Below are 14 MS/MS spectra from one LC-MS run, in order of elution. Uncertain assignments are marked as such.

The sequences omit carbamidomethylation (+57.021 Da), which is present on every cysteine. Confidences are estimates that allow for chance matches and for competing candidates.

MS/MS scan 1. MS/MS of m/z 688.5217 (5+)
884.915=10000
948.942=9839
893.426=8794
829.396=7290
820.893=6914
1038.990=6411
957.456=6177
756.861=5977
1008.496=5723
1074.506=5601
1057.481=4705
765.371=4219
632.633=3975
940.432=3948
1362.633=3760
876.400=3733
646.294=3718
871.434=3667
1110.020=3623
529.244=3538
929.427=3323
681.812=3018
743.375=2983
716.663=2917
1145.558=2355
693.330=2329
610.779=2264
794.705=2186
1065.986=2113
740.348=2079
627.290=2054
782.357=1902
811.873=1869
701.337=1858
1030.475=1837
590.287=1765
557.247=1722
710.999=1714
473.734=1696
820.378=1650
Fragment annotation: nothing assigned
Candidates: no peptide assigned

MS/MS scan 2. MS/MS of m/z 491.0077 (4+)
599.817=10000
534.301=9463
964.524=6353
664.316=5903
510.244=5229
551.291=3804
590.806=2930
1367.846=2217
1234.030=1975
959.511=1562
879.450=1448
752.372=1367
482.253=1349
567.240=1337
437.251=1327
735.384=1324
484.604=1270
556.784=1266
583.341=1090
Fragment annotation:
y3 437.251
b5 510.244
y4 534.301
y9^2+ 551.291
y10-H2O^2+ 590.806
y10^2+ 599.817
b7 664.316
y8 964.524
Candidates:
#1 HFGPAPGVPHSNTKPYVR - 0.90
Mods: none

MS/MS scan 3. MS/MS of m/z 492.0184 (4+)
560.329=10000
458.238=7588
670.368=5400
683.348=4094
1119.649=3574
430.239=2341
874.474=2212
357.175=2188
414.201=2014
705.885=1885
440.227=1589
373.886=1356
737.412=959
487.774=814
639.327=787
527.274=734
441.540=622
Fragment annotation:
y9^3+ 373.886
a4 430.239
b4-H2O 440.227
b4 458.238
PCIR internal 527.274
y9^2+ 560.329
y11^2+ 670.368
b7 683.348
y12^2+ 705.885
PCIRPI internal 737.412
y9 1119.649
Candidates:
#1 RAETPAGYPCIRPIHVK - 0.90
Mods: only the fixed ones

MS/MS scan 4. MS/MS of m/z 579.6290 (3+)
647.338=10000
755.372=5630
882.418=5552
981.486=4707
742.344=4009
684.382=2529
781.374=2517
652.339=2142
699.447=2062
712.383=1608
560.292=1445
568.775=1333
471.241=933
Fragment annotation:
y12^2+ 647.338
y6 652.339
y14^2+ 755.372
y7 781.374
y8 882.418
y9 981.486
Candidates:
#1 NLTDPSKVTEAYAEAK - 0.90
Mods: none

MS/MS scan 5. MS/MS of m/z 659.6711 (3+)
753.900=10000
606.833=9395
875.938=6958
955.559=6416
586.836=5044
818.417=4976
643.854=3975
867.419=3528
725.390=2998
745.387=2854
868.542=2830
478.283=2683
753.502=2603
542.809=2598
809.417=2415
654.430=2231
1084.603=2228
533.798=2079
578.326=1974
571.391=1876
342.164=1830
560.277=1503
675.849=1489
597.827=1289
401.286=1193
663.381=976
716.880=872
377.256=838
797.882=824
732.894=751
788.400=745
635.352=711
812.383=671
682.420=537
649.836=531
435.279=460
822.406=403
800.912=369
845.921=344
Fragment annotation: nothing assigned
Candidates: none found

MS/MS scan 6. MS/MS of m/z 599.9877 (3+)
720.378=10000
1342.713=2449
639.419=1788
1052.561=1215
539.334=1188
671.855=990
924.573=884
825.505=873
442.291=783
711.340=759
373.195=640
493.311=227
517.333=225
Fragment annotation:
y12^2+ 671.855
y13^2+ 720.378
y12 1342.713
Candidates:
#1 TTRPESIDSRHGKSVK - 0.60

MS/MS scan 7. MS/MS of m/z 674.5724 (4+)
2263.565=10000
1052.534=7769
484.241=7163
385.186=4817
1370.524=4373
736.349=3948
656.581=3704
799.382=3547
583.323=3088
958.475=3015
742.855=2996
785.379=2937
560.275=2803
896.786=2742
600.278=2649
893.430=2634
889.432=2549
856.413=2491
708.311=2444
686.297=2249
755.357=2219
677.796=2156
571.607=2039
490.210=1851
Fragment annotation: nothing assigned
Candidates: no reliable match

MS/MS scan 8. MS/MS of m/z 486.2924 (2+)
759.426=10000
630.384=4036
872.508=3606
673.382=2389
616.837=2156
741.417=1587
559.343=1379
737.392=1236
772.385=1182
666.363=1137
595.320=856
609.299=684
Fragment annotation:
y5 559.343
y6 630.384
y7-H2O 741.417
y7 759.426
y8 872.508
Candidates:
#1 VLEALEGLK - 0.95
Mods: none

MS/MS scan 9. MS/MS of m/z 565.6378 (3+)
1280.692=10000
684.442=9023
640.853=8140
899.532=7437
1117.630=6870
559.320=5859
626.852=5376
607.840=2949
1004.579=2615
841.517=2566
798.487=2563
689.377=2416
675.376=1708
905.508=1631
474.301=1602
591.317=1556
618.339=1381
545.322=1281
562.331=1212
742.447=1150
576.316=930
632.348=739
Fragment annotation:
b10^2+ 559.320
b11^2+ 640.853
b12^2+ 689.377
b7 742.447
b8 841.517
b10 1117.630
b11 1280.692
Candidates:
#1 KLTGKDVVFEYPVEA - 0.90
Mods: none

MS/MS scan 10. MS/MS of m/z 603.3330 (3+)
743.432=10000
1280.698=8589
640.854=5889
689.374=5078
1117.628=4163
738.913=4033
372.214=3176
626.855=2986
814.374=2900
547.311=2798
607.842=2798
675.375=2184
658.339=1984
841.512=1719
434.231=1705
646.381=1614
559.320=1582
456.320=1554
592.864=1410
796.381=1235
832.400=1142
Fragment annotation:
b10^2+ 559.320
b11^2+ 640.854
b12^2+ 689.374
b13^2+ 738.913
b8 841.512
b10 1117.628
b11 1280.698
Candidates:
#1 KLTGKDVVFEYPVIEA - 0.90
Mods: none

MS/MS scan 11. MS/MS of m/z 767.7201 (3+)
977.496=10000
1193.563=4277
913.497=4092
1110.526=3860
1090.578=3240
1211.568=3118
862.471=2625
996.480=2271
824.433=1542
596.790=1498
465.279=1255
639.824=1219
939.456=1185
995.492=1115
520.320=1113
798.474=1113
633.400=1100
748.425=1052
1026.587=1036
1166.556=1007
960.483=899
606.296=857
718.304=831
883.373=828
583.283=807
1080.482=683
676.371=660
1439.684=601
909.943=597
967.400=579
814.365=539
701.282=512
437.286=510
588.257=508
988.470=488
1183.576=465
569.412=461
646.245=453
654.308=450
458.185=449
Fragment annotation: nothing assigned
Candidates: unassigned

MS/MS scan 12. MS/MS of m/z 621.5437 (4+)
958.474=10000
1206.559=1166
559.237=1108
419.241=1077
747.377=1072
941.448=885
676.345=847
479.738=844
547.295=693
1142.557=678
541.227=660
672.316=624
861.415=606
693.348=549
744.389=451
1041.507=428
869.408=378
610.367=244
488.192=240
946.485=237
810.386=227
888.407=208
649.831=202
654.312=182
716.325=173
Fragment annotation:
y3 419.241
y8^2+ 479.738
b5 488.192
b6-H2O 541.227
y4 547.295
b6 559.237
b7-H2O 654.312
b7 672.316
y5 676.345
y13-H2O^2+ 716.325
y6 747.377
y7 861.415
b9-H2O 869.408
y8-NH3 941.448
y8 958.474
y9-CH4SO 1041.507
y10-CH4SO 1142.557
y10 1206.559
Candidates:
#1 SAAEEALQSFSGVTM[Oxidation]PNAEQPFR - 0.90
Mods: oxidation on M15

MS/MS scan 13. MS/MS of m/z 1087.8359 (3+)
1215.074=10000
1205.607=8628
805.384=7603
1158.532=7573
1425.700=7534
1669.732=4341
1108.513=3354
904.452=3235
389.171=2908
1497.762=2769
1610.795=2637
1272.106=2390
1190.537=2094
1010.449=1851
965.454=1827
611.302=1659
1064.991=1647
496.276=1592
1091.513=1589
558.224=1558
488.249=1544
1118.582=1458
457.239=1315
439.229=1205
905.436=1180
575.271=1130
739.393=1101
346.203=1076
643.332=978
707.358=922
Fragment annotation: nothing assigned
Candidates: unknown

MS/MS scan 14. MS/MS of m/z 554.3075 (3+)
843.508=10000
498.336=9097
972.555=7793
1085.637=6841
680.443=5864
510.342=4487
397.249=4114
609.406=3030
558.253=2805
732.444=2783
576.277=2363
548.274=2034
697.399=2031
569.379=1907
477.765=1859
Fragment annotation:
y3 397.249
y8-H2O^2+ 477.765
y4 510.342
b7 576.277
y5 609.406
y6 680.443
y7 843.508
y8 972.555
y9 1085.637
Candidates:
#1 YGGVGAAIEYAVLHLK - 0.90
Mods: none

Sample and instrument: The sample analysed here came from Arabidopsis thaliana. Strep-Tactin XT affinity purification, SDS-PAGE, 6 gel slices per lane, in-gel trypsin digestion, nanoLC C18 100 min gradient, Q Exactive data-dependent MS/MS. Recorded for this sample: material: rosette leaf, StrepTactin affinity eluate. The digest was prepared with trypsin. Mass spectrometer used: Q Exactive.